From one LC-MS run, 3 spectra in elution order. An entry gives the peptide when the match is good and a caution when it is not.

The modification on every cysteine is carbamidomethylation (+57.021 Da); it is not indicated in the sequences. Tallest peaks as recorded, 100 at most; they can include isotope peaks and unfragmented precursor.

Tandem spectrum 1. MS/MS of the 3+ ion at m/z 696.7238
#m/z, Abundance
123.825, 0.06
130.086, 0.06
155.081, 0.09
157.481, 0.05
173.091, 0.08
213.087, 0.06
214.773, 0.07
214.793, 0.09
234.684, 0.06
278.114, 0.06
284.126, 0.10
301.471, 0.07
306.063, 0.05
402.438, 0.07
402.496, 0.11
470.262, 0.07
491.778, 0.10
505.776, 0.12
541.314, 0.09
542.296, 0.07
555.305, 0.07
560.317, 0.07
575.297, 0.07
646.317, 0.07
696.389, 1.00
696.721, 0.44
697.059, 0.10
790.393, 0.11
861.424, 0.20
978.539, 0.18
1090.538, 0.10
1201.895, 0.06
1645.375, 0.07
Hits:
- RRQEQIQAVPLAHSQAVR picked at isotope +1, toss-up, 60%
Ions assigned:
696.389  parent^3
696.721  parent^3 13C
978.539  y9
505.776  b8^2
697.059  parent^3 13C2
555.305  b9^2
470.262  b7^2
542.296  y5-H2O
560.317  y5

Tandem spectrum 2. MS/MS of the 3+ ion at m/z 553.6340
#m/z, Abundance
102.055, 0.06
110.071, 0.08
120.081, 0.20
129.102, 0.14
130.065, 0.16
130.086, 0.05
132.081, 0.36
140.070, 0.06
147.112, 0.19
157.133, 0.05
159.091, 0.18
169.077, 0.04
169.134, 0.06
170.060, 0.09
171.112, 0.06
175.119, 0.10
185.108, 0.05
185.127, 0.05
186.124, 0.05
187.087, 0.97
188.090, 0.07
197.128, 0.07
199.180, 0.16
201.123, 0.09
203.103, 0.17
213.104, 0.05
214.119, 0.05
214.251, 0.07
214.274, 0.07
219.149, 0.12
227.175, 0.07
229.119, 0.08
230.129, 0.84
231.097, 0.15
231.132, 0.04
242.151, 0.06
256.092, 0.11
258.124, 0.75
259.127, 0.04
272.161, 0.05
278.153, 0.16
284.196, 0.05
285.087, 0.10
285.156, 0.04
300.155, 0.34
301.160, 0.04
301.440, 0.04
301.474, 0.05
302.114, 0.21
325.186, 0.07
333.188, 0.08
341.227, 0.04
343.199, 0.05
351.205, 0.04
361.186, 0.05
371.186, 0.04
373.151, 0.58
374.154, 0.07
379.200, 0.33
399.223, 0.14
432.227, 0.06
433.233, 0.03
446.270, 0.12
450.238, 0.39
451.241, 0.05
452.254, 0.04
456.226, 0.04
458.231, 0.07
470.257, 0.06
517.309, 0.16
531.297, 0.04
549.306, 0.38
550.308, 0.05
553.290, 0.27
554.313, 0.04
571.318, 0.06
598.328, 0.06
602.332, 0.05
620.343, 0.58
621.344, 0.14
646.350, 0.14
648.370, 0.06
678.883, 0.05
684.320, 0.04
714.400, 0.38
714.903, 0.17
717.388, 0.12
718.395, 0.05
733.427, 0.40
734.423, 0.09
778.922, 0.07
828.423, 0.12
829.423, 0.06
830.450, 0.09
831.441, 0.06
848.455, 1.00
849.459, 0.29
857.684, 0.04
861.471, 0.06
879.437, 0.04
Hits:
- TEALRQELAEALASR picked at isotope +1, very likely, 90%
Elemental formula: C69H120N22O25
Calculated monoisotopic mass: 1656.8795 Da
Species: Sus scrofa
Residues whose order the peaks leave open: L4-R5, Q6-E7, A13-S14
Ions assigned:
714.400  y13^2
203.103  a2
714.903  y13^2 13C
517.309  y5
231.097  b2
646.350  y6
446.270  y4
828.423  b7
717.388  y7
175.119  y1
333.188  y3
778.922  y14^2
571.318  b5
102.055  imm(E)
829.423  b7 13C
678.883  y12^2
718.395  y7 13C

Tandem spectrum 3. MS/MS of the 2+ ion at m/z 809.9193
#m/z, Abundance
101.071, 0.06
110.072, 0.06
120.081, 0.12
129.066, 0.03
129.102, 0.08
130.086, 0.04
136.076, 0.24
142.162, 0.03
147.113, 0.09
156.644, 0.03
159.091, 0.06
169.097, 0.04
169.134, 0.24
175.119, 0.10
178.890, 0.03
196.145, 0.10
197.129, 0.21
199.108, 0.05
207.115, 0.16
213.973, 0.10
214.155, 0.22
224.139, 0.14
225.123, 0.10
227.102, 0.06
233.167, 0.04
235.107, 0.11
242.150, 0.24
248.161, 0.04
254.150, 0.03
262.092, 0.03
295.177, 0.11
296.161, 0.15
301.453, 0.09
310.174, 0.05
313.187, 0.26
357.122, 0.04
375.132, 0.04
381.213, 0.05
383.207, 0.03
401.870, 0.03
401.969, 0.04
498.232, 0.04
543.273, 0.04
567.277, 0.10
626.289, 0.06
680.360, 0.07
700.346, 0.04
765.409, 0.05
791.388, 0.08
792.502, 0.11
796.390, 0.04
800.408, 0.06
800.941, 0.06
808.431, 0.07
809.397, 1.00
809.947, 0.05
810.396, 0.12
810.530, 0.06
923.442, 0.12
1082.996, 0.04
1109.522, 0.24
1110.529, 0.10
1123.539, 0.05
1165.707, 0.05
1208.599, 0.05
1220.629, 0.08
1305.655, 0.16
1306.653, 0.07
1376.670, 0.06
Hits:
- QLAPVWDQLGEAYK picked at isotope +1, near certain, 99%
Elemental formula: C75H112N18O22
Calculated monoisotopic mass: 1616.8199 Da
Residues whose order the peaks leave open: Q1-L2, D7-Q8, G10-E11
Ions assigned:
313.187  b3
136.076  imm(Y)
1109.522  y9
169.134  internal PV-CO
242.150  b2
214.155  a2
197.129  internal PV
1305.655  y11
207.115  internal AY-CO
296.161  b3-NH3
224.139  b2-H2O
923.442  y8
235.107  internal AY
295.177  b3-H2O
567.277  y5
225.123  b2-NH3
1110.529  y9 13C
147.113  y1
129.102  y1-H2O
791.388  y7-NH3
1306.653  y11 13C
680.360  y6
1376.670  y12
800.408  parent-H2O^2
159.091  imm(W)
626.289  internal PVWDQ
101.071  a1
1208.599  y10
310.174  y2
381.213  y3
498.232  internal PVWD
130.086  y1-NH3
169.097  internal AP
383.207  internal PVW

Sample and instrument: The biological source of the sample is Sus scrofa domesticus. Enzymatic digestion was performed using trypsin. The spectra come from Q Exactive HF, and fragmentation was by HCD.